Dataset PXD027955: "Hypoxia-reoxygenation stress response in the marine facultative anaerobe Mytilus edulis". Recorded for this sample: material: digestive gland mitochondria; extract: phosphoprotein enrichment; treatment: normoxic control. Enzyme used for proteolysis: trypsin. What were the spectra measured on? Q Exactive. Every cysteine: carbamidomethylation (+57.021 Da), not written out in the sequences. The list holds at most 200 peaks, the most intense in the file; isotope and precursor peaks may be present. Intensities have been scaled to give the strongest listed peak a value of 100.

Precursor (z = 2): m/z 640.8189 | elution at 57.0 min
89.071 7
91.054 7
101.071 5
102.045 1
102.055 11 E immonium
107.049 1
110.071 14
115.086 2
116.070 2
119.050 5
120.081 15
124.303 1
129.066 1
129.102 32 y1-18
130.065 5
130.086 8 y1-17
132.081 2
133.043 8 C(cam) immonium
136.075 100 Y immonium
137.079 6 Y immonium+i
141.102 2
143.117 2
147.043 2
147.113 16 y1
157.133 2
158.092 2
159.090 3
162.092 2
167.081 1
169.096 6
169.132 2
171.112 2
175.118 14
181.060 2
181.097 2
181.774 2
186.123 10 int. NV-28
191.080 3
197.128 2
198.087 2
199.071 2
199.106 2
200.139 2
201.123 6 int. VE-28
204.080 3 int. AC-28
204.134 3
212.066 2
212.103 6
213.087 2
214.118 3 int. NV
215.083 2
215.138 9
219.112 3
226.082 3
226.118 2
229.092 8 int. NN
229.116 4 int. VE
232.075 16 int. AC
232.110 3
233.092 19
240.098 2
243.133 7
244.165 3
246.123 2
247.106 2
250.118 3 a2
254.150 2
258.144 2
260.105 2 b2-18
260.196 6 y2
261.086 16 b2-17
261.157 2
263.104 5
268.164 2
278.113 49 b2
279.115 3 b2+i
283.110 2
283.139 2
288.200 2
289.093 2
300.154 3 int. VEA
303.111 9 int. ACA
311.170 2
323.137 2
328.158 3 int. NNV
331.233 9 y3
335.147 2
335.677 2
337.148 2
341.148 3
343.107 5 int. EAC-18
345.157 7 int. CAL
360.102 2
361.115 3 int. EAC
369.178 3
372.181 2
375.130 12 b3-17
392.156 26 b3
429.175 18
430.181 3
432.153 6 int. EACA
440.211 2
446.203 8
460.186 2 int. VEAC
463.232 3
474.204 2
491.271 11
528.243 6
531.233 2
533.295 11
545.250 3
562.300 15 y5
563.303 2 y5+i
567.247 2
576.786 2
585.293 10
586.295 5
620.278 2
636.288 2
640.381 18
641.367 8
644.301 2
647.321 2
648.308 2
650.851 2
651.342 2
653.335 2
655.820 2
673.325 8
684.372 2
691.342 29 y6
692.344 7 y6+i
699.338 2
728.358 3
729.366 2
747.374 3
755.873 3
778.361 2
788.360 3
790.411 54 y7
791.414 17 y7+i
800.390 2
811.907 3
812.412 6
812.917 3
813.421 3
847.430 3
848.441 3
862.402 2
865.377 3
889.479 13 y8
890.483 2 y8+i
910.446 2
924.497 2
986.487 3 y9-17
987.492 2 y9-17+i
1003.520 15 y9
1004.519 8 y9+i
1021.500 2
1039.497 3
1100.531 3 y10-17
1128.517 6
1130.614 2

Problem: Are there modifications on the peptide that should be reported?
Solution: No, nothing to report.

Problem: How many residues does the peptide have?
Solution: 11 amino acid residues.

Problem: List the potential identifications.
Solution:
1. YNNVVEACALK (confidence 99%)

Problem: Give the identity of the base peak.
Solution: Peak at m/z 136.075, assigned Y immonium: the immonium ion of tyrosine.

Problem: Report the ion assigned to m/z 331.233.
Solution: m/z: 331.233 | Ion: y3 | Description: the last 3 residues (ALK), charge 1+

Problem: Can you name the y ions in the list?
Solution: y1, y2, y3, y5, y6, y7, y8 and y9.